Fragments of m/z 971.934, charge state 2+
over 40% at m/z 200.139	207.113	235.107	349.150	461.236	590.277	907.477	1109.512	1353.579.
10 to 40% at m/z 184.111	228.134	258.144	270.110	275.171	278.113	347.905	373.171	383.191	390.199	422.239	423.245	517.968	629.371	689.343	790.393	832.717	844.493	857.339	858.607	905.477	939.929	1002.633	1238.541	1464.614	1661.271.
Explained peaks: 390.199 y3 +NEK; 461.236 y4 +A; 590.277 y5 +E; 689.343 y6 +V; 790.393 y7 +T; 1109.512 y10 +GFD; 1238.541 y11 +E; 235.107 b2 +AY; 349.150 b3 +N; 1353.579 b12; 258.144 y2-H2O; 373.171 y3-NH3; 1464.614 b13-H2O; 207.113 a2; 200.139 int(NL-CO); 228.134 int(NL); 278.113 int(YN)
Proposed sequence: AYNLQDEGFDTVEANEK - 99%
PTMs: none
Molecular formula: C83H123N21O33
Monoisotopic mass: 1941.8592 Da
Explained intensity: 63%
Bonds covered: 9 of 16
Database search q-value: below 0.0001
Protein: Riboflavin biosynthesis protein RibBA (ribBA, Q8KC35)
Residues: 312-328
Organism: Chlorobaculum tepidum
Order taken from the database: A1-Y2, L4-D6, G8-D10, N15-K17

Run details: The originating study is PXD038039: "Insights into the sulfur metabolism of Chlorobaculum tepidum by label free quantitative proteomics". Biological source: Chlorobaculum tepidum TLS. Sample conditions: material: whole cell lysate; time: 40 hours post incubation. Proteolysis was carried out with trypsin. Acquired with HCD fragmentation.